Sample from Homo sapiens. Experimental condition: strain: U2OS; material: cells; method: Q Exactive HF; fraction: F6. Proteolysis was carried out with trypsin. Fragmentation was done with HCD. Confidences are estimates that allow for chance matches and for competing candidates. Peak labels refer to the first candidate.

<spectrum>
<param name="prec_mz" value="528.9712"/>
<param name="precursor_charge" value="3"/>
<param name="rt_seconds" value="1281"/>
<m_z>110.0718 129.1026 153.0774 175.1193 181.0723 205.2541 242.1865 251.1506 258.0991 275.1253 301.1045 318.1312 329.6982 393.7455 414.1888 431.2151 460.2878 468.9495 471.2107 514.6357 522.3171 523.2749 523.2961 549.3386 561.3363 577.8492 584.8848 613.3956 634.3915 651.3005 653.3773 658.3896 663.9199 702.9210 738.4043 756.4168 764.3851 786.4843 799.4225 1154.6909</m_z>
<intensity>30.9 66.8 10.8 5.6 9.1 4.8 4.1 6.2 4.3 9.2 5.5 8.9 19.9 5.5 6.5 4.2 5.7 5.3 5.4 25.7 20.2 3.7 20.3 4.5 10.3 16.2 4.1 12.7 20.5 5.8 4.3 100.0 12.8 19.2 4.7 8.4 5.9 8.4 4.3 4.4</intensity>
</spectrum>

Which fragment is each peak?
110.07 H immonium
153.08 a1+
175.12 y1+
181.07 b1+
242.19 int LK
251.15 int HL
318.13 b2+
329.70 y6++
393.75 y7++
431.22 b3+
460.29 y4+
468.95 y13+++
523.30 precursor-NH3+++
549.34 y10++
561.34 y5+
577.85 y11++
634.39 y12++
658.39 y6+
702.92 y13++
786.48 y7+
799.42 b7+
1154.69 y11+

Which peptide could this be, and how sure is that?
(carb)-HHLGPTLKPTLATR
Assignment confidence: 0.99
Could also be: none in contention